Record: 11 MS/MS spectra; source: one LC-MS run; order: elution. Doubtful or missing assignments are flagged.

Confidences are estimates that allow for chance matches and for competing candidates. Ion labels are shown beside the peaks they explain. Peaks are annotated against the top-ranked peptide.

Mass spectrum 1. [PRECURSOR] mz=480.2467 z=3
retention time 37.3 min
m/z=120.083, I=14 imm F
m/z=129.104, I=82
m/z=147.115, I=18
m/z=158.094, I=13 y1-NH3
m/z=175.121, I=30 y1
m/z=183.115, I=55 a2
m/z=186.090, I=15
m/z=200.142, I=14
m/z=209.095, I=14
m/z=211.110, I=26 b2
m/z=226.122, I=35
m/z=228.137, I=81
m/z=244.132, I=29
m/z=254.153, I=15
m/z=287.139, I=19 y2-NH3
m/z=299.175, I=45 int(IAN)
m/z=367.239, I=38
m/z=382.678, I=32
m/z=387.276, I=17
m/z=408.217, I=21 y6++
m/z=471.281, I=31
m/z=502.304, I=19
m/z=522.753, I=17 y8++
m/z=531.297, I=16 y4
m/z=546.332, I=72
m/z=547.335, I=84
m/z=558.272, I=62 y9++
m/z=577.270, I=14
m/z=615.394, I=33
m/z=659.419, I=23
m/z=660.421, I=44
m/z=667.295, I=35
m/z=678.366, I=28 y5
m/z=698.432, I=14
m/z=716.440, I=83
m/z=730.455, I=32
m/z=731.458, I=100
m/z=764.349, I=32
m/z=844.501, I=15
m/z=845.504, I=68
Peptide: [-18.0106]-EVIANDHFINER [likely, 70%]

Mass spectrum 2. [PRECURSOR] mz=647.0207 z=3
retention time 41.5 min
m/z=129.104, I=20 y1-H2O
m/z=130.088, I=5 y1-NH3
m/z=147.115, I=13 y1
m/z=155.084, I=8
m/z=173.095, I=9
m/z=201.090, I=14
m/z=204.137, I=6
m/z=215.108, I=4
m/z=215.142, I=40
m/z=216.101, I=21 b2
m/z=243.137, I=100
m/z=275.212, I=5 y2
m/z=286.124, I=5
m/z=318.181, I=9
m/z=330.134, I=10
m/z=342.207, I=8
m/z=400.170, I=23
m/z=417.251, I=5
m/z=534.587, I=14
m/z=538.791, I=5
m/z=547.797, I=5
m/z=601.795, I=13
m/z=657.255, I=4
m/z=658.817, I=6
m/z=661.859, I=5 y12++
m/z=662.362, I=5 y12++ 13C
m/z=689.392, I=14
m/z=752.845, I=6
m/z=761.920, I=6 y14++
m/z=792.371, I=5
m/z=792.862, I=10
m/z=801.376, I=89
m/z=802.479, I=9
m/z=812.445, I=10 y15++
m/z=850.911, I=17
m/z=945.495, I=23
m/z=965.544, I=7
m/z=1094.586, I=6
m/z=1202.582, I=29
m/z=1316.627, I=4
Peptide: TNVTTVGTIFDKADEAKK with an M+1 precursor [very likely, 90%]
Mods: none; Bond coverage: 6 of 17; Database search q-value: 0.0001; Order not fixed by the main ion series: T1-N2, T5-V6, G7-A16

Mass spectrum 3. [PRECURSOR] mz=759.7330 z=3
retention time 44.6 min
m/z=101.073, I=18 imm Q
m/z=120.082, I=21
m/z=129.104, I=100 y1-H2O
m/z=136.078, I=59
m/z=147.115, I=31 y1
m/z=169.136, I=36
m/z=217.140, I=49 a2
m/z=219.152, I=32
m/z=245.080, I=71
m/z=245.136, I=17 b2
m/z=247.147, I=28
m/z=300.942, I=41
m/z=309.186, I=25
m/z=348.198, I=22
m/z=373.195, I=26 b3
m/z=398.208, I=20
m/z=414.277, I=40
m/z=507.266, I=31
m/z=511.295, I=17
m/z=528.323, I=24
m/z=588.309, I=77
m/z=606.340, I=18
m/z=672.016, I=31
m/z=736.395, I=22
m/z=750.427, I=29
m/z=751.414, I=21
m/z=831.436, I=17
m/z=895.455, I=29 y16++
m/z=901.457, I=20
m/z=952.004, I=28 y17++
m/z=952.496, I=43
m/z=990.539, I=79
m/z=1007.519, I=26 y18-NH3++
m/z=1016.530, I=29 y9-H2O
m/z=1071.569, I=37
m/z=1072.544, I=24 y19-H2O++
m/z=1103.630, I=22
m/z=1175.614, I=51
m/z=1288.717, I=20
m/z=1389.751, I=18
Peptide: LMQLEIEEAALKKENDDASK with an M+2 precursor [toss-up, 55%]

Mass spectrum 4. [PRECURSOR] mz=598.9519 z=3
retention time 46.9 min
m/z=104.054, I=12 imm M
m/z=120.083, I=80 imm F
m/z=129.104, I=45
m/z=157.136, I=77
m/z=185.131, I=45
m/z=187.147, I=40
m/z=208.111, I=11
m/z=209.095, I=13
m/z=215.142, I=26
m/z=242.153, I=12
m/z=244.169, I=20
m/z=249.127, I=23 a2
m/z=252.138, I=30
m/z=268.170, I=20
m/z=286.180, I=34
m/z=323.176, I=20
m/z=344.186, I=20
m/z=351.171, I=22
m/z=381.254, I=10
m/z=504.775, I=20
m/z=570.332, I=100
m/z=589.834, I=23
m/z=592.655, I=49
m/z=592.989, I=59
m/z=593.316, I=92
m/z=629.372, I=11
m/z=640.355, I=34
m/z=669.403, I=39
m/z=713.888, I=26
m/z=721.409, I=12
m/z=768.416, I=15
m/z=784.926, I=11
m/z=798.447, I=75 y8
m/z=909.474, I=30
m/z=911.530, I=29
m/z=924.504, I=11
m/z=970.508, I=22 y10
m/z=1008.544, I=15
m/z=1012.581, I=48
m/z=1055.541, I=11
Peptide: EFGMSAAMN[+0.9840]GISLHGGSK [long shot, 35%]

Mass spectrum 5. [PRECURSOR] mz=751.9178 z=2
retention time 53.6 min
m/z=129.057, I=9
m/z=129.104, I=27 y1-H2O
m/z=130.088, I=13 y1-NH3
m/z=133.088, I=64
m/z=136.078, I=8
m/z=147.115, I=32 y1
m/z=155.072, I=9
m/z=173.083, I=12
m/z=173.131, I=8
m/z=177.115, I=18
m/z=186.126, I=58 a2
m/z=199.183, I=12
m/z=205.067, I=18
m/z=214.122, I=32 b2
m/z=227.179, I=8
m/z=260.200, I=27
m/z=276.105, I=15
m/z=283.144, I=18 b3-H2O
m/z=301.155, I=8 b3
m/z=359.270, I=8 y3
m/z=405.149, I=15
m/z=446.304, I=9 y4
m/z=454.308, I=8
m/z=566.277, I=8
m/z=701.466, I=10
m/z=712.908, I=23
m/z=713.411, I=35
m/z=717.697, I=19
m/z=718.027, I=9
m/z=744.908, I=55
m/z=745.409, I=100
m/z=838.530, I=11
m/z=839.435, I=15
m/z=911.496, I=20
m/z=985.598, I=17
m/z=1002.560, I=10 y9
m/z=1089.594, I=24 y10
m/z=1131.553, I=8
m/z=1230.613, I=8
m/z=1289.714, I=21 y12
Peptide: NVSLSNDN[+0.9840]IVSLVK [toss-up, 50%]; alternatively NVSLSN[+0.9840]DNIVSLVK [toss-up, 45%]
Positional isomers that this scan does not fully resolve.

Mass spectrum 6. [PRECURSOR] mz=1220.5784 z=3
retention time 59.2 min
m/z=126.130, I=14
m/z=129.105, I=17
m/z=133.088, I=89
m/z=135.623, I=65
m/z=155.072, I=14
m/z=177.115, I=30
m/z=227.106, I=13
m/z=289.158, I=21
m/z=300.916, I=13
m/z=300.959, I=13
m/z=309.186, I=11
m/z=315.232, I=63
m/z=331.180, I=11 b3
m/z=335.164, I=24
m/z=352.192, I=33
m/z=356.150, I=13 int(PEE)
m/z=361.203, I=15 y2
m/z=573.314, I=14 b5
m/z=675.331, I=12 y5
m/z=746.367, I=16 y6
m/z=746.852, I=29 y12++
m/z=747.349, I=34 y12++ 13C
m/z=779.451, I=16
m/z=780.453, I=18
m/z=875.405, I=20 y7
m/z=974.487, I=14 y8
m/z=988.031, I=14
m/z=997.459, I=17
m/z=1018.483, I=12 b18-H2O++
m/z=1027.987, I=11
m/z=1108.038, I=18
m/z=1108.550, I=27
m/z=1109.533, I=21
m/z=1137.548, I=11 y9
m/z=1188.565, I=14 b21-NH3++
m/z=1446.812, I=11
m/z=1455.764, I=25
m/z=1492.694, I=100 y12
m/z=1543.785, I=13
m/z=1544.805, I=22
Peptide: MKAEIYTN[+0.9840]DLGTDIQETEIPEEYVEAANEWR with an M+1 precursor [toss-up, 60%]; alternatively MKAEIYTNDLGTDIQ[+0.9840]ETEIPEEYVEAANEWR with an M+1 precursor [long shot, 15%]; alternatively MKAEIYTNDLGTDIQETEIPEEYVEAANEWR with an M+2 precursor [long shot, 10%]
The 1 Da shift has two readings: isotope or deamidation.

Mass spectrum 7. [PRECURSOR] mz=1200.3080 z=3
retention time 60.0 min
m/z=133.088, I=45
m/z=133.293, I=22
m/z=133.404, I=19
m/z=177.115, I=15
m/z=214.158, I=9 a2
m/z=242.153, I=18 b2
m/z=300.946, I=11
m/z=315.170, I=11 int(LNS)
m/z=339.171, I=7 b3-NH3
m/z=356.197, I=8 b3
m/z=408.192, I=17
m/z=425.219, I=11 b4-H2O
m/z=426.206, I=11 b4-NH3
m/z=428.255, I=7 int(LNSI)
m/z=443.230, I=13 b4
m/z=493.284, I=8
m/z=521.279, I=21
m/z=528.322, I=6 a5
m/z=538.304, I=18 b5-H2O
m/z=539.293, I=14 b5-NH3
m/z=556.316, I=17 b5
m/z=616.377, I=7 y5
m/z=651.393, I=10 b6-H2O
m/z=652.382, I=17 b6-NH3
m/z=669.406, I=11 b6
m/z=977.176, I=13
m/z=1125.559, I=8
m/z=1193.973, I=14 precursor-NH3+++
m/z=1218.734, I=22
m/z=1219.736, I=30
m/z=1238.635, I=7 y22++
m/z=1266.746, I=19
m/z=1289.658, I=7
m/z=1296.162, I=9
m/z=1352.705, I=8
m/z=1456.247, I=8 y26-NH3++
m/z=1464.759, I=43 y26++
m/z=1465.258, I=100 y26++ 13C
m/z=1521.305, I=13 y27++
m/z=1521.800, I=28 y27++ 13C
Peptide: QLNSILPQLNESDEVIIVDDSSKDNTINLIEK with an M+2 precursor [toss-up, 45%]; alternatively QLNSILPQLN[+0.9840]ESDEVIIVDDSSKDNTINLIEK with an M+1 precursor [long shot, 15%]
The 1 Da shift has two readings: isotope or deamidation.

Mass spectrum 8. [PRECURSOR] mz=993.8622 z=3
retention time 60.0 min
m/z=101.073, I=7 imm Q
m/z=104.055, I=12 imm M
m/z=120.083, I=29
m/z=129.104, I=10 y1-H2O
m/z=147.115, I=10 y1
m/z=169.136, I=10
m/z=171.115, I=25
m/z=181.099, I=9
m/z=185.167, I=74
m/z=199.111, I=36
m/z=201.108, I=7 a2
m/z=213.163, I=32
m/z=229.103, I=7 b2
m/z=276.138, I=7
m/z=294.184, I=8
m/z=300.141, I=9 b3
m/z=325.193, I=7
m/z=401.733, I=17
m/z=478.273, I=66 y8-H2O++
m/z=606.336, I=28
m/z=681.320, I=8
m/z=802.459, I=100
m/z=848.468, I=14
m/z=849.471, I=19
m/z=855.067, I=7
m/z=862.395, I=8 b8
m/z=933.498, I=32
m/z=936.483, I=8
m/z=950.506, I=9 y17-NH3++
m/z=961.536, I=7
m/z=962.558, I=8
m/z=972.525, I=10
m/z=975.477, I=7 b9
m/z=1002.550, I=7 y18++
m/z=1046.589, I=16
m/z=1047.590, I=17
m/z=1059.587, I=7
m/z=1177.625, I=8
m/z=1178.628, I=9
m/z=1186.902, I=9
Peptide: MPAGNYEVLSGNQIASLM[+15.9949]LHYLLTAQK with an M+1 precursor [toss-up, 55%]

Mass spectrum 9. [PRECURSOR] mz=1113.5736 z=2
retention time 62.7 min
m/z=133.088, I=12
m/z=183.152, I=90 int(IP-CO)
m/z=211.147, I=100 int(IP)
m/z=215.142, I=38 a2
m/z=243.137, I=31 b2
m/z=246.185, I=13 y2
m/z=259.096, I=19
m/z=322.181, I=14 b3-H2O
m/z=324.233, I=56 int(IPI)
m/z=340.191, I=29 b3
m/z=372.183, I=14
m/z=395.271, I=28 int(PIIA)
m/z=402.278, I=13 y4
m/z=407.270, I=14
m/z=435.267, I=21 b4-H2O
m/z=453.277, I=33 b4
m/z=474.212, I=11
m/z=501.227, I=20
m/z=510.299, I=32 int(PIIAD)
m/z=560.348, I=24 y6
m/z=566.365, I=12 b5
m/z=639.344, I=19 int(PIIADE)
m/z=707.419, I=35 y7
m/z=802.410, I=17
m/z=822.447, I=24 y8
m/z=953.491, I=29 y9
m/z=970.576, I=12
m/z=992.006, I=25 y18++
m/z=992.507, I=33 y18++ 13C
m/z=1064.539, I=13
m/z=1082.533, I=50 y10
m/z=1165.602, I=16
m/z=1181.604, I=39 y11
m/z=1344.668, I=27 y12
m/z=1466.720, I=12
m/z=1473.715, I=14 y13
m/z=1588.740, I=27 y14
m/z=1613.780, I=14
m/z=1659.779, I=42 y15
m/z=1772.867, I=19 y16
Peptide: EIPIIADEYVEMDFGTGVVK with an M+1 precursor [near certain, 99%]
Mods: none; Bond coverage: 15 of 19; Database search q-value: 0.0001; Order not fixed by the main ion series: E1-I2, G15-T16, G17-V18, V19-K20

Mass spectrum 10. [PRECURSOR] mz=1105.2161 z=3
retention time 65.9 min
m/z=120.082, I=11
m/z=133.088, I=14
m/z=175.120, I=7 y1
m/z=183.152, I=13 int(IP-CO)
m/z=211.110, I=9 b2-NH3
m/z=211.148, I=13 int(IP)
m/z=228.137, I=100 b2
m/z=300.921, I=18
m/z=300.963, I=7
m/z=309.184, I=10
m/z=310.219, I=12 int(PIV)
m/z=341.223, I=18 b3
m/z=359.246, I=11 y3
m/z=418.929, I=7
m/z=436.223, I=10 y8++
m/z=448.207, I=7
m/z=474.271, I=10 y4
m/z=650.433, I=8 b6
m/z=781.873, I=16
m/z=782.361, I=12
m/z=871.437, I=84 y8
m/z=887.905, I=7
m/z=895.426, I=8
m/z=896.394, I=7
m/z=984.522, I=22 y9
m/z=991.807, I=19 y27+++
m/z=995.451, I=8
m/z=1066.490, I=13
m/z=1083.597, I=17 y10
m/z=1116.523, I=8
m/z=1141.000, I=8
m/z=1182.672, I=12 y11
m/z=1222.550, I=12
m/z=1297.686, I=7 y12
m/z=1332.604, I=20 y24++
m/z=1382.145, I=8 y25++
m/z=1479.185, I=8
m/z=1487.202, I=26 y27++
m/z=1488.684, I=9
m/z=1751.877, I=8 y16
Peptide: LNIPIVGIVDTNC[+57.0215]DPDEIDVVIPANDDAIR + a calcium ion in place of two protons (+37.947 Da) (site open) [toss-up, 40%]

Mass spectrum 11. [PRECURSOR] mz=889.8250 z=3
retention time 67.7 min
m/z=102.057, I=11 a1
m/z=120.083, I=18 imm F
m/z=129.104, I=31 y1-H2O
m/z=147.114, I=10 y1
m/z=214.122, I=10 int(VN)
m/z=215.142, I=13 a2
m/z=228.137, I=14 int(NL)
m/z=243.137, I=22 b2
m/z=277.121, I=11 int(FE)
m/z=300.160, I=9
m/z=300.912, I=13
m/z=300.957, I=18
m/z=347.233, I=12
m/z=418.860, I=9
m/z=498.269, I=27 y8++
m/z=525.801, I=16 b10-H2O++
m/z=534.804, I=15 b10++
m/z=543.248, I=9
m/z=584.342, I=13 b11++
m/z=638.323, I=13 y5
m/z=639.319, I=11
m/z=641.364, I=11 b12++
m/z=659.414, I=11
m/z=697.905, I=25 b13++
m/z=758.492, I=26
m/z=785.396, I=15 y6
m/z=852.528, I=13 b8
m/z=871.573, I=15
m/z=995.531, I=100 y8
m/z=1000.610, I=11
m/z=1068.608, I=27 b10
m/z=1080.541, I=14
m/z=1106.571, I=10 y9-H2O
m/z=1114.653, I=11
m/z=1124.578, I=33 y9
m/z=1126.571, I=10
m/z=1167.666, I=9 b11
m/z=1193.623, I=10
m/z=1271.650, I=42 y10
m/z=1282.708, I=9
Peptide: EIIKPASISEVNLFEPLFNEFTK with an M+2 precursor [near certain, 99%]
Mods: none; Bond coverage: 11 of 22; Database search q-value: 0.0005; Order not fixed by the main ion series: E1-I2, I3-I8, S9-E10, P16-L17, N19-T22

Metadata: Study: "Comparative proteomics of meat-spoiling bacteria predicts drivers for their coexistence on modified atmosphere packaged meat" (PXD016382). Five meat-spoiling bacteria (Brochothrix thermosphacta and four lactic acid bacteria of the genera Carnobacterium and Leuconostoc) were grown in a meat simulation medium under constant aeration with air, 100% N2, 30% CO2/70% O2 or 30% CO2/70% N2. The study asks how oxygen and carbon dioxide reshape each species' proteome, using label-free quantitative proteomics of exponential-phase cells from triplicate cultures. Experimental condition: material: bacterial cells; medium: meat simulation medium; time: exponential growth phase. Protein cleavage by trypsin. The fragmentation method was HCD, and the measurements were made on Q Exactive HF-X.